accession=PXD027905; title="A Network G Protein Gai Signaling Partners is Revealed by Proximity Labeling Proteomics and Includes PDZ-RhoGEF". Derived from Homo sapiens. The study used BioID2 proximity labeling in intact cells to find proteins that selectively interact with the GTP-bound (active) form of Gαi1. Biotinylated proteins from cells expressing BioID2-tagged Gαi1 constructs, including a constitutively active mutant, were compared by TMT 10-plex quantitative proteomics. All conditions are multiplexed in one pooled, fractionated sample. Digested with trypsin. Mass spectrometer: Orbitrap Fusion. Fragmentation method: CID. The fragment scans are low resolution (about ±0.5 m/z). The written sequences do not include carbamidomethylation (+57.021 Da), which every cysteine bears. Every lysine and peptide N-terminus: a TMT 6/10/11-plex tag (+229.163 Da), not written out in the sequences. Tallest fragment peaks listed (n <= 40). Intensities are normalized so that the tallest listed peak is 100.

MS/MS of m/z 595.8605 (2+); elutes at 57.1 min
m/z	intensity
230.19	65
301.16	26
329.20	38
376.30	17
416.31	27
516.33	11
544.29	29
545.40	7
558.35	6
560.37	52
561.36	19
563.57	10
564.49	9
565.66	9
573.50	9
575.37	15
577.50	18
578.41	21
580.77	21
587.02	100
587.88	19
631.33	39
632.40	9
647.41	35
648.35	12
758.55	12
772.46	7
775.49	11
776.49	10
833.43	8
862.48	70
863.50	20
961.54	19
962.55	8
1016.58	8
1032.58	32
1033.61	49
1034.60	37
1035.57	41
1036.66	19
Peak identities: y1+ +K at 376.30, y3+ +PS at 560.37, y4+ +S at 647.41, y5+ +Q at 775.49, y6+ +S at 862.48, b1+ +V at 329.20, b2+ +S at 416.31, b3+ +Q at 544.29, b4+ +S at 631.33, a1+ at 301.16, a3+ at 516.33, precursor-H2O++ at 587.02, b3+ 13C at 545.40, y3+ 13C at 561.36, b4+ 13C at 632.40, y4+ 13C at 648.35, y6+ 13C at 863.50
Plausible peptides:
- VSQSPSK, 0.98
Modified residues: only the fixed ones
Elemental formula: C46[13C]8H93N11[15N]2O16
Monoisotopic mass: 1189.7072 Da
Error: -0.7 ppm
Share of listed intensity explained: 54%
Cleavages seen: 5 of 6
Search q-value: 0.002
Species: Homo sapiens
Neutral mass: 1189.706 Da
Residues the ladder does not order: P5-S6